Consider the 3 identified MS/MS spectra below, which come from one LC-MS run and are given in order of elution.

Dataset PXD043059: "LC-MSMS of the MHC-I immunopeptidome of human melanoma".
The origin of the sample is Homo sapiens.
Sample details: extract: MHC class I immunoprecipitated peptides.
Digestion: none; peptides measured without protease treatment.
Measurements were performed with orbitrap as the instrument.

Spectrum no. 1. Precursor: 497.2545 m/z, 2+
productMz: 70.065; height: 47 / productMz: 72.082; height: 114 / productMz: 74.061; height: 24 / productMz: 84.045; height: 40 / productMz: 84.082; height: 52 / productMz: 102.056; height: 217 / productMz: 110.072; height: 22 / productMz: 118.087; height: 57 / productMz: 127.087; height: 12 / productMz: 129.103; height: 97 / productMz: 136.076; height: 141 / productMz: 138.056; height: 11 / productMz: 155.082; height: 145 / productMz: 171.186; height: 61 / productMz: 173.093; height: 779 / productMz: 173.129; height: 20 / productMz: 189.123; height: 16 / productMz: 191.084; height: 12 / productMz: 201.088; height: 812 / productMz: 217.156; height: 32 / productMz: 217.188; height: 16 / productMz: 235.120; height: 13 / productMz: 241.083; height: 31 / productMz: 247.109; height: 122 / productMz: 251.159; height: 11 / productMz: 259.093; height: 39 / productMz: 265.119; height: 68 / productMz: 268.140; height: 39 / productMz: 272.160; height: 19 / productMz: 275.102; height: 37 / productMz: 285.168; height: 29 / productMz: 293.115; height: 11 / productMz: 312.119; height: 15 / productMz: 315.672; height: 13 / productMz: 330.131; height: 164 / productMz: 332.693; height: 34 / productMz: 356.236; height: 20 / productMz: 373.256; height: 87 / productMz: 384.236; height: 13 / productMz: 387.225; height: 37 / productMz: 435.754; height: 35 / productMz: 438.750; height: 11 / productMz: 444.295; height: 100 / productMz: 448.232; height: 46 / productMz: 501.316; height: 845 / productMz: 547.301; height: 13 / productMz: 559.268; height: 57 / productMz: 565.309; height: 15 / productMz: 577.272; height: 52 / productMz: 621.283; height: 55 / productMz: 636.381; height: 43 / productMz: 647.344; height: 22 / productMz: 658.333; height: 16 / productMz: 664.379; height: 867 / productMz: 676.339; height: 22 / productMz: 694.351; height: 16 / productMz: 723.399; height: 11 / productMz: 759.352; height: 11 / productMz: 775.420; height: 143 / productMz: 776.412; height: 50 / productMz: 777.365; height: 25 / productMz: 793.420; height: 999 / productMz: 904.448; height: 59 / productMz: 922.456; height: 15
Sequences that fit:
- AEEYGARVV, 0.99
Fragment assignments:
productMz: 70.065; height: 47; ion: unknown / productMz: 72.082; height: 114; ion: immonium V / productMz: 74.061; height: 24; ion: unknown / productMz: 84.045; height: 40; ion: immonium E-18 / productMz: 84.082; height: 52; ion: unknown / productMz: 102.056; height: 217; ion: immonium E / productMz: 110.072; height: 22; ion: unknown / productMz: 118.087; height: 57; ion: y1 / productMz: 127.087; height: 12; ion: unknown / productMz: 129.103; height: 97; ion: unknown / productMz: 136.076; height: 141; ion: immonium Y / productMz: 138.056; height: 11; ion: unknown / productMz: 155.082; height: 145; ion: unknown / productMz: 171.186; height: 61; ion: unknown / productMz: 173.093; height: 779; ion: a2 / productMz: 173.129; height: 20; ion: unknown / productMz: 189.123; height: 16; ion: unknown / productMz: 191.084; height: 12; ion: unknown / productMz: 201.088; height: 812; ion: b2 / productMz: 217.156; height: 32; ion: y2 / productMz: 217.188; height: 16; ion: unknown / productMz: 235.120; height: 13; ion: unknown / productMz: 241.083; height: 31; ion: internal EE-18 / productMz: 247.109; height: 122; ion: unknown / productMz: 251.159; height: 11; ion: y5^2+ / productMz: 259.093; height: 39; ion: internal EE / productMz: 265.119; height: 68; ion: internal EY-28 / productMz: 268.140; height: 39; ion: unknown / productMz: 272.160; height: 19; ion: unknown / productMz: 275.102; height: 37; ion: internal EY-18 / productMz: 285.168; height: 29; ion: internal GAR / productMz: 293.115; height: 11; ion: internal EY / productMz: 312.119; height: 15; ion: b3-18 / productMz: 315.672; height: 13; ion: unknown / productMz: 330.131; height: 164; ion: b3 / productMz: 332.693; height: 34; ion: y6^2+ / productMz: 356.236; height: 20; ion: y3-17 / productMz: 373.256; height: 87; ion: y3 / productMz: 384.236; height: 13; ion: internal GARV / productMz: 387.225; height: 37; ion: unknown / productMz: 435.754; height: 35; ion: unknown / productMz: 438.750; height: 11; ion: unknown / productMz: 444.295; height: 100; ion: y4 / productMz: 448.232; height: 46; ion: internal YGAR / productMz: 501.316; height: 845; ion: y5 / productMz: 547.301; height: 13; ion: unknown / productMz: 559.268; height: 57; ion: unknown / productMz: 565.309; height: 15; ion: unknown / productMz: 577.272; height: 52; ion: unknown / productMz: 621.283; height: 55; ion: unknown / productMz: 636.381; height: 43; ion: unknown / productMz: 647.344; height: 22; ion: y6-17 / productMz: 658.333; height: 16; ion: unknown / productMz: 664.379; height: 867; ion: y6 / productMz: 676.339; height: 22; ion: unknown / productMz: 694.351; height: 16; ion: unknown / productMz: 723.399; height: 11; ion: unknown / productMz: 759.352; height: 11; ion: b7-18 / productMz: 775.420; height: 143; ion: y7-18 / productMz: 776.412; height: 50; ion: unknown / productMz: 777.365; height: 25; ion: b7 / productMz: 793.420; height: 999; ion: y7 / productMz: 904.448; height: 59; ion: y8-18 / productMz: 922.456; height: 15; ion: y8

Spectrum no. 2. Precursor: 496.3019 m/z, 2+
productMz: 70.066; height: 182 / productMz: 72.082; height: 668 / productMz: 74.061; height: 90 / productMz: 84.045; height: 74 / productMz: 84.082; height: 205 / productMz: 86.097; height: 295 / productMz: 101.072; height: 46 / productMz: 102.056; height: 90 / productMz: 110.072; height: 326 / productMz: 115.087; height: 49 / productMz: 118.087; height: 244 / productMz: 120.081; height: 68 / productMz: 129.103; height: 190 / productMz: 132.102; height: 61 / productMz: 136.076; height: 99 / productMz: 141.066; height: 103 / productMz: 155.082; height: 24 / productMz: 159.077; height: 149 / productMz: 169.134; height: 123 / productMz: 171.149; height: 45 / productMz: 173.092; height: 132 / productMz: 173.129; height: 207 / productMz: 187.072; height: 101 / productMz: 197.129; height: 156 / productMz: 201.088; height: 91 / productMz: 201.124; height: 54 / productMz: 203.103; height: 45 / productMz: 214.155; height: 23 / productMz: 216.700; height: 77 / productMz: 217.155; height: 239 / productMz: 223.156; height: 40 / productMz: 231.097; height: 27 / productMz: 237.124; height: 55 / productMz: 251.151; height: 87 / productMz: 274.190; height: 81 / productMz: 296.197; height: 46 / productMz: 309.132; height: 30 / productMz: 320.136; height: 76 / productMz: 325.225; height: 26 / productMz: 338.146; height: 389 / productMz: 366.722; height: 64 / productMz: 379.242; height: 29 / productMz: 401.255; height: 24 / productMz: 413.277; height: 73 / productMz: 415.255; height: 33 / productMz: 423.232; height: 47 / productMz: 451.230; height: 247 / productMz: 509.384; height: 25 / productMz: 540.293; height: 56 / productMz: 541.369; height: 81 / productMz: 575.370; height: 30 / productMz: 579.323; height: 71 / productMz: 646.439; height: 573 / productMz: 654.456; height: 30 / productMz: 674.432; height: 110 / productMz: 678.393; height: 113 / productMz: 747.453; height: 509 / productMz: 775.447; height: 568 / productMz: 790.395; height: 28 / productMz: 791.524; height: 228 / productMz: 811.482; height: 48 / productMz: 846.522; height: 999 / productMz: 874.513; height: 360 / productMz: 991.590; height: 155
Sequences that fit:
- AEHIKPVVV, 0.99
Fragment assignments:
productMz: 70.066; height: 182; ion: immonium P / productMz: 72.082; height: 668; ion: immonium V / productMz: 74.061; height: 90; ion: unknown / productMz: 84.045; height: 74; ion: immonium E-18 / productMz: 84.082; height: 205; ion: immonium K-17 / productMz: 86.097; height: 295; ion: immonium L/I / productMz: 101.072; height: 46; ion: unknown / productMz: 102.056; height: 90; ion: immonium E / productMz: 110.072; height: 326; ion: immonium H / productMz: 115.087; height: 49; ion: unknown / productMz: 118.087; height: 244; ion: y1 / productMz: 120.081; height: 68; ion: unknown / productMz: 129.103; height: 190; ion: unknown / productMz: 132.102; height: 61; ion: unknown / productMz: 136.076; height: 99; ion: unknown / productMz: 141.066; height: 103; ion: unknown / productMz: 155.082; height: 24; ion: unknown / productMz: 159.077; height: 149; ion: unknown / productMz: 169.134; height: 123; ion: internal PV-28 / productMz: 171.149; height: 45; ion: unknown / productMz: 173.092; height: 132; ion: a2 / productMz: 173.129; height: 207; ion: unknown / productMz: 187.072; height: 101; ion: unknown / productMz: 197.129; height: 156; ion: internal PV / productMz: 201.088; height: 91; ion: b2 / productMz: 201.124; height: 54; ion: unknown / productMz: 203.103; height: 45; ion: unknown / productMz: 214.155; height: 23; ion: unknown / productMz: 216.700; height: 77; ion: unknown / productMz: 217.155; height: 239; ion: y2 / productMz: 223.156; height: 40; ion: internal HI-28 / productMz: 231.097; height: 27; ion: unknown / productMz: 237.124; height: 55; ion: unknown / productMz: 251.151; height: 87; ion: internal HI / productMz: 274.190; height: 81; ion: unknown / productMz: 296.197; height: 46; ion: internal PVV / productMz: 309.132; height: 30; ion: unknown / productMz: 320.136; height: 76; ion: b3-18 / productMz: 325.225; height: 26; ion: internal KPV / productMz: 338.146; height: 389; ion: b3 / productMz: 366.722; height: 64; ion: unknown / productMz: 379.242; height: 29; ion: unknown / productMz: 401.255; height: 24; ion: unknown / productMz: 413.277; height: 73; ion: y4 / productMz: 415.255; height: 33; ion: unknown / productMz: 423.232; height: 47; ion: unknown / productMz: 451.230; height: 247; ion: b4 / productMz: 509.384; height: 25; ion: unknown / productMz: 540.293; height: 56; ion: unknown / productMz: 541.369; height: 81; ion: y5 / productMz: 575.370; height: 30; ion: unknown / productMz: 579.323; height: 71; ion: b5 / productMz: 646.439; height: 573; ion: unknown / productMz: 654.456; height: 30; ion: y6 / productMz: 674.432; height: 110; ion: unknown / productMz: 678.393; height: 113; ion: unknown / productMz: 747.453; height: 509; ion: a7 / productMz: 775.447; height: 568; ion: b7 / productMz: 790.395; height: 28; ion: unknown / productMz: 791.524; height: 228; ion: y7 / productMz: 811.482; height: 48; ion: unknown / productMz: 846.522; height: 999; ion: a8 / productMz: 874.513; height: 360; ion: b8 / productMz: 991.590; height: 155; ion: p

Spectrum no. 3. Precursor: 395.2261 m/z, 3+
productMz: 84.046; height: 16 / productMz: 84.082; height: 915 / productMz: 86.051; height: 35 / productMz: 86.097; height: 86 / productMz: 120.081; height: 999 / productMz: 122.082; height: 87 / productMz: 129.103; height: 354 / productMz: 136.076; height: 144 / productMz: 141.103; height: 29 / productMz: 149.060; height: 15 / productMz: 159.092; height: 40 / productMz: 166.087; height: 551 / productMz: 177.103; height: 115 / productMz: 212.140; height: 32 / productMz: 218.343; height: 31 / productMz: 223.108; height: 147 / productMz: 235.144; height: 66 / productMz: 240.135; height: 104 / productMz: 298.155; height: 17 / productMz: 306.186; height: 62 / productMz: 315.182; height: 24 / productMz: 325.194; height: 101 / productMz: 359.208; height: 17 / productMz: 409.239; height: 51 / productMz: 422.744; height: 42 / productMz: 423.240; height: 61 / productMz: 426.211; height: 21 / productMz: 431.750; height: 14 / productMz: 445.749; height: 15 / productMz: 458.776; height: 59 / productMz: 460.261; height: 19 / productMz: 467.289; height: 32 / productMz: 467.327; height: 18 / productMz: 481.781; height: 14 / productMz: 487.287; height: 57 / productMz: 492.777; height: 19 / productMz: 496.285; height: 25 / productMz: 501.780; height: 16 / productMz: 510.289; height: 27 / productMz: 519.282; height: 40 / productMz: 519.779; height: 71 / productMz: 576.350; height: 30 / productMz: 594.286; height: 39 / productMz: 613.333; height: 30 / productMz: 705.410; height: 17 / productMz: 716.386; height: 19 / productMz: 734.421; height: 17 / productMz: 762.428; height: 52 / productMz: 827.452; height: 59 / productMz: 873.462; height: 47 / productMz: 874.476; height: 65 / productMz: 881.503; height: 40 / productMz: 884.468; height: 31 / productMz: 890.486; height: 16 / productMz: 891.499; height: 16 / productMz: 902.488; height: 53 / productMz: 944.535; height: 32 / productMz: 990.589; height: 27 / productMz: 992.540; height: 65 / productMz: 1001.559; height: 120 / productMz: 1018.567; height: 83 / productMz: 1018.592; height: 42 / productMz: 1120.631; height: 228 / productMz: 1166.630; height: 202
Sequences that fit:
- KQWKKYVGF, 0.98
Fragment assignments:
productMz: 84.046; height: 16; ion: immonium Q-17 / productMz: 84.082; height: 915; ion: immonium K-17 / productMz: 86.051; height: 35; ion: unknown / productMz: 86.097; height: 86; ion: unknown / productMz: 120.081; height: 999; ion: immonium F / productMz: 122.082; height: 87; ion: unknown / productMz: 129.103; height: 354; ion: unknown / productMz: 136.076; height: 144; ion: immonium Y / productMz: 141.103; height: 29; ion: unknown / productMz: 149.060; height: 15; ion: unknown / productMz: 159.092; height: 40; ion: immonium W / productMz: 166.087; height: 551; ion: y1 / productMz: 177.103; height: 115; ion: unknown / productMz: 212.140; height: 32; ion: unknown / productMz: 218.343; height: 31; ion: unknown / productMz: 223.108; height: 147; ion: y2 / productMz: 235.144; height: 66; ion: unknown / productMz: 240.135; height: 104; ion: b2-17 / productMz: 298.155; height: 17; ion: unknown / productMz: 306.186; height: 62; ion: unknown / productMz: 315.182; height: 24; ion: internal WK / productMz: 325.194; height: 101; ion: unknown / productMz: 359.208; height: 17; ion: unknown / productMz: 409.239; height: 51; ion: unknown / productMz: 422.744; height: 42; ion: b6-18^2+ / productMz: 423.240; height: 61; ion: b6-17^2+ / productMz: 426.211; height: 21; ion: b3-17 / productMz: 431.750; height: 14; ion: b6^2+ / productMz: 445.749; height: 15; ion: unknown / productMz: 458.776; height: 59; ion: unknown / productMz: 460.261; height: 19; ion: unknown / productMz: 467.289; height: 32; ion: unknown / productMz: 467.327; height: 18; ion: unknown / productMz: 481.781; height: 14; ion: unknown / productMz: 487.287; height: 57; ion: unknown / productMz: 492.777; height: 19; ion: unknown / productMz: 496.285; height: 25; ion: unknown / productMz: 501.780; height: 16; ion: unknown / productMz: 510.289; height: 27; ion: unknown / productMz: 519.282; height: 40; ion: unknown / productMz: 519.779; height: 71; ion: y8-17^2+ / productMz: 576.350; height: 30; ion: unknown / productMz: 594.286; height: 39; ion: unknown / productMz: 613.333; height: 30; ion: y5 / productMz: 705.410; height: 17; ion: unknown / productMz: 716.386; height: 19; ion: unknown / productMz: 734.421; height: 17; ion: unknown / productMz: 762.428; height: 52; ion: unknown / productMz: 827.452; height: 59; ion: unknown / productMz: 873.462; height: 47; ion: unknown / productMz: 874.476; height: 65; ion: unknown / productMz: 881.503; height: 40; ion: unknown / productMz: 884.468; height: 31; ion: unknown / productMz: 890.486; height: 16; ion: unknown / productMz: 891.499; height: 16; ion: unknown / productMz: 902.488; height: 53; ion: unknown / productMz: 944.535; height: 32; ion: b7-17 / productMz: 990.589; height: 27; ion: a8 / productMz: 992.540; height: 65; ion: unknown / productMz: 1001.559; height: 120; ion: b8-17 / productMz: 1018.567; height: 83; ion: unknown / productMz: 1018.592; height: 42; ion: b8 / productMz: 1120.631; height: 228; ion: unknown / productMz: 1166.630; height: 202; ion: unknown